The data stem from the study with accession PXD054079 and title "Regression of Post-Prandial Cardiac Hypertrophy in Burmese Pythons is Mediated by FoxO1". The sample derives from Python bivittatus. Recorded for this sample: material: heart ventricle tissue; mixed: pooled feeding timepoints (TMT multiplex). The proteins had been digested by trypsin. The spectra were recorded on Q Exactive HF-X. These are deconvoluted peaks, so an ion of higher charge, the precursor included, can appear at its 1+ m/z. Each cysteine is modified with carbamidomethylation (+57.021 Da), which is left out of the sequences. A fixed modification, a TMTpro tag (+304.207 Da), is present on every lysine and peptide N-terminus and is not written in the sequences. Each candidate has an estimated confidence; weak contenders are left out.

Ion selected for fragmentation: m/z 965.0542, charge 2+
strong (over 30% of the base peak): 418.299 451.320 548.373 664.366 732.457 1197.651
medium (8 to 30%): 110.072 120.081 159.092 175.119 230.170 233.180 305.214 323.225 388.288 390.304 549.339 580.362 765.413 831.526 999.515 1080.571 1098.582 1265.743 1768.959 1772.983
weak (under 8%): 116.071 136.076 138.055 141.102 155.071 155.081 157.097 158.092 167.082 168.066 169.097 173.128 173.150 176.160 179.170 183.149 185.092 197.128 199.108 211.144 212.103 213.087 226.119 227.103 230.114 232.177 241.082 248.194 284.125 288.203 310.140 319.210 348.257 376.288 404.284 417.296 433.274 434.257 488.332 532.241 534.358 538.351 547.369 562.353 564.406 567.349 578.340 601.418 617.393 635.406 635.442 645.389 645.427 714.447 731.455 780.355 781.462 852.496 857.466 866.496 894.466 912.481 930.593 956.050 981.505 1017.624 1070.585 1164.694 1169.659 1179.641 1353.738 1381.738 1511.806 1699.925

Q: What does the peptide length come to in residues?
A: 12 residues in total.

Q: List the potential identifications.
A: IMN(deam)TFSVVPSPK
Match confidence: 0.99
Also possible: n/a

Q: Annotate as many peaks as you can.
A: imm(F) at 120.081, internal PS-CO at 157.097, internal PS-H2O at 167.082, internal PS at 185.092, internal VP at 197.128, cleaved tag at 305.214, a1+ at 390.304, b1+ at 418.299, y1+ at 451.320, y2+ at 548.373, b2+ at 549.339, y3-H2O+ at 617.393, y3+ at 635.406, b3+ at 664.366, y4-H2O+ at 714.447, y4+ at 732.457, b4+ at 765.413, y5+ at 831.526, b5-H2O+ at 894.466, b5+ at 912.481, y6+ at 930.593, prec-H2O++ at 956.050, b6-H2O+ at 981.505, b6+ at 999.515, y7+ at 1017.624, a7+ at 1070.585, b7-H2O+ at 1080.571, b7+ at 1098.582, y8+ at 1164.694, a8+ at 1169.659, b8-H2O+ at 1179.641, b8+ at 1197.651, y9+ at 1265.743, a10+ at 1353.738, b10+ at 1381.738, y11+ at 1511.806